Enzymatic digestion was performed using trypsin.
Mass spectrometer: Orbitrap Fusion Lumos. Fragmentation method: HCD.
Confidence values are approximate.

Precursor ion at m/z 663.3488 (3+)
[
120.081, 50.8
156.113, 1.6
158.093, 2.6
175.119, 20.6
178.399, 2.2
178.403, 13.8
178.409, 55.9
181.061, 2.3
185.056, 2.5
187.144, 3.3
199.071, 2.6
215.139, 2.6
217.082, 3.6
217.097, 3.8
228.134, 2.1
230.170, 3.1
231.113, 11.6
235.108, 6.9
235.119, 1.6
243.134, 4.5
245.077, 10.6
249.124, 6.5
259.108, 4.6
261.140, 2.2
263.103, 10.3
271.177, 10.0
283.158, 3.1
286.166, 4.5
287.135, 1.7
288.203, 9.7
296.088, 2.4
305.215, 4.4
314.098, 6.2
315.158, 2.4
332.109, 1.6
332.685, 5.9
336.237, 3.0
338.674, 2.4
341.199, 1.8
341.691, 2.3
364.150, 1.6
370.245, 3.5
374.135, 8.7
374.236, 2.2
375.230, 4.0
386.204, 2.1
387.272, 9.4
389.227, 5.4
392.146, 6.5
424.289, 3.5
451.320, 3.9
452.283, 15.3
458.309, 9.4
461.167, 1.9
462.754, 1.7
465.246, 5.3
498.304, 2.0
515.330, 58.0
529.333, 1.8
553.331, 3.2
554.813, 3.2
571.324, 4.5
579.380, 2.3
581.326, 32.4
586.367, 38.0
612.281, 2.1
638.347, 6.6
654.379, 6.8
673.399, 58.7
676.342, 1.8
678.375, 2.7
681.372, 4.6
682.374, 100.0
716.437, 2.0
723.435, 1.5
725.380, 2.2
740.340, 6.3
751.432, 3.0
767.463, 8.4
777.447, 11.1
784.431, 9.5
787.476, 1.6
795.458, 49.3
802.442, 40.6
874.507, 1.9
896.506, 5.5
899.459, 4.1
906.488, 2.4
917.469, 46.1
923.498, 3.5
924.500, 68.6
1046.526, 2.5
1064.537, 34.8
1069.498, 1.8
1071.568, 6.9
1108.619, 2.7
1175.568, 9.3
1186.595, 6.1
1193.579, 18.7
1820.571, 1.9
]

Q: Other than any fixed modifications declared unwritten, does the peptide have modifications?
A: Modified: yes (a TMTpro tag on the N-terminus).

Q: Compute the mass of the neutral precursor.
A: The m/z less the proton mass (1.00728), all multiplied by 3, is 1987.025 Da.

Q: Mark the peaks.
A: 175.119 y1 | 288.203 y2 | 387.272 y3 | 458.309 y4 | 515.330 y5 | 586.367 y6 | 673.399 y7 | 802.442 y8 | 917.469 y9 | 1064.537 y10 | 1193.579 y11 | 452.283 b1 | 581.326 b2 | 682.374 b3 | 795.458 b4 | 924.500 b5 | 1071.568 b6 | 1186.595 b7 | 158.093 y1-NH3 | 271.177 y2-NH3 | 370.245 y3-NH3 | 498.304 y5-NH3 | 784.431 y8-H2O | 899.459 y9-H2O | 1046.526 y10-H2O | 1175.568 y11-H2O | 777.447 b4-H2O | 906.488 b5-H2O | 424.289 a1 | 553.331 a2 | 654.379 a3 | 767.463 a4 | 896.506 a5 | 187.144 internal-TI-CO | 199.071 internal-ES-H2O | 215.139 internal-TI | 217.082 internal-ES | 228.134 internal-GAV | 235.108 internal-FD-CO | 243.134 internal-IE | 245.077 internal-DE | 263.103 internal-FD | 287.135 internal-SAGA | 314.098 internal-DES-H2O | 332.109 internal-DES | 374.135 internal-EFD-H2O | 392.146 internal-EFD | 120.081 imm F | 305.215 cleaved tag

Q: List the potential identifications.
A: (+304.21)-FETIEFDESAGAVLR (near certain)